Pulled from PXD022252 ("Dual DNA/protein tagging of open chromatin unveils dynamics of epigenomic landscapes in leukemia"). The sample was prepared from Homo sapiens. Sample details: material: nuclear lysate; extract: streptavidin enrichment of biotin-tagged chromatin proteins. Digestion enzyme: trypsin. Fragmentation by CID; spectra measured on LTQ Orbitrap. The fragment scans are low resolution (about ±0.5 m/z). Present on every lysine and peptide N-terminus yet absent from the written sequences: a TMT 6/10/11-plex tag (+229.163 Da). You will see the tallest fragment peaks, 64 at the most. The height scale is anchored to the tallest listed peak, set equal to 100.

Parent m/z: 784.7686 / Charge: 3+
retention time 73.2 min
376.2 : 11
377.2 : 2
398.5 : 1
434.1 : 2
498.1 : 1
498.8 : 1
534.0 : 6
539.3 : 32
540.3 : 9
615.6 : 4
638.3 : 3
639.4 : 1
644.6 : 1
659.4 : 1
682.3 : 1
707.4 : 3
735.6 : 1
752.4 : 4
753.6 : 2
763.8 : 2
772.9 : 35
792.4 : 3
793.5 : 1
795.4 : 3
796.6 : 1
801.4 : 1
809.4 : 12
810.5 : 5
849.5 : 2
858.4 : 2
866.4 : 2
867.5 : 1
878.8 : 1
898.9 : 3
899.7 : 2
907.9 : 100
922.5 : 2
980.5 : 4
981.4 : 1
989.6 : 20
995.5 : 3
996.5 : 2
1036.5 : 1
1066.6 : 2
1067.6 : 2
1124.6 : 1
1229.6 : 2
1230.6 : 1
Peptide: QNPLLAEAYSNLGNVYK [99%]
Mods: only the fixed ones
Theoretical neutral mass: 2351.2891 Da
Intensity explained: 79%
Bond coverage: 10 of 16
Protein: UDP-N-acetylglucosamine--peptide N-acetylglucosaminyltransferase 110 kDa subunit (OGT, O15294)
Protein's organism: Homo sapiens
Neutral mass: 2351.284 Da
Residues whose order the peaks leave open: Q1-L5, S10-L12
Matched peaks: 907.9 [b15++] | 772.9 [b12++] | 539.3 [y2] | 809.4 [y5] | 376.2 [y1] | 540.3 [y2 13C] | 534.0 [b8++] | 810.5 [y5 13C] | 752.4 [y4] | 795.4 [b5] | 638.3 [y3] | 995.5 [b7] | 866.4 [b6] | 1066.6 [b8] | 753.6 [y4 13C] | 1229.6 [b9] | 1067.6 [b8 13C] | 377.2 [y1 13C] | 996.5 [b7 13C] | 867.5 [b6 13C] | 1230.6 [b9 13C] | 639.4 [y3 13C]